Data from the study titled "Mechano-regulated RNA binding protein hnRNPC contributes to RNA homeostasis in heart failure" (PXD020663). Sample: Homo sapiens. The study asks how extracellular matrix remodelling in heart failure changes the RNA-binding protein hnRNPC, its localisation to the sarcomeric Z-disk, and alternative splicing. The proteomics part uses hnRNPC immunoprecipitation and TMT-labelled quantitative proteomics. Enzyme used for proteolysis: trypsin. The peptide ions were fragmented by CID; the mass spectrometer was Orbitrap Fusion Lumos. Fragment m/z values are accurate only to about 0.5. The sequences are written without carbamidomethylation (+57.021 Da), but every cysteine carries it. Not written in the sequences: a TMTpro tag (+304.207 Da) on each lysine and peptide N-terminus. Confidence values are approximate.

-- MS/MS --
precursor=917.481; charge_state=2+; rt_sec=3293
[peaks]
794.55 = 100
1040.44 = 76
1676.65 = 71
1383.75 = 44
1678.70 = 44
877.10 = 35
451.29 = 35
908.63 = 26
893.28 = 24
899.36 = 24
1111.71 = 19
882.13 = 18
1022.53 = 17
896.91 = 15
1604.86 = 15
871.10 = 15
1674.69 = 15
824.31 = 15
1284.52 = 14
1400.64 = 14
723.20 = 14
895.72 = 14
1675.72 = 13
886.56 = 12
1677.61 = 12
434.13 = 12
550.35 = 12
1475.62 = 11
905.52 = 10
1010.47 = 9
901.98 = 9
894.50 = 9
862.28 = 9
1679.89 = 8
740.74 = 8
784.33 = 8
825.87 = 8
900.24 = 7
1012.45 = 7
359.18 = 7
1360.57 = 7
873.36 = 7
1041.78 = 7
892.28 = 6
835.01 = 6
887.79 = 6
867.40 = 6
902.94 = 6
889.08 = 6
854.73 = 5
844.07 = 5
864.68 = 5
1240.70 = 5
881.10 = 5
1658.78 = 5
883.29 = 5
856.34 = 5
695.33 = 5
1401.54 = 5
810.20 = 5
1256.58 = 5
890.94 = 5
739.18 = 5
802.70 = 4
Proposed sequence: ECETSEPFVK
Posterior probability: 99%
Alternative assignments: none in contention
Chemical formula: C68[13C]14H130N14[15N]4O26S
Calculated monoisotopic mass: 1832.9475 Da
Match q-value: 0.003
From protein: Titin (TTN, Q8WZ42)
Location: 2195-2204
Taxon: Homo sapiens
Measured neutral mass: 1832.947 Da
Cleavage: one end was not made by the enzyme
What each peak is: b1 (434.13), y1 (451.29), y2 (550.35), a3 (695.33), b3 (723.20), y4 (794.55), b4 (824.31), b5-18 (893.28), y5-18 (905.52), precursor-18^2+ (908.63), y6 (1010.47), a6 (1012.45), b6-18 (1022.53), b6 (1040.44), y7 (1111.71), y8 (1240.70), a8 (1256.58), b8 (1284.52), b9 (1383.75), y9 (1400.64), y9 M+1 (1401.54)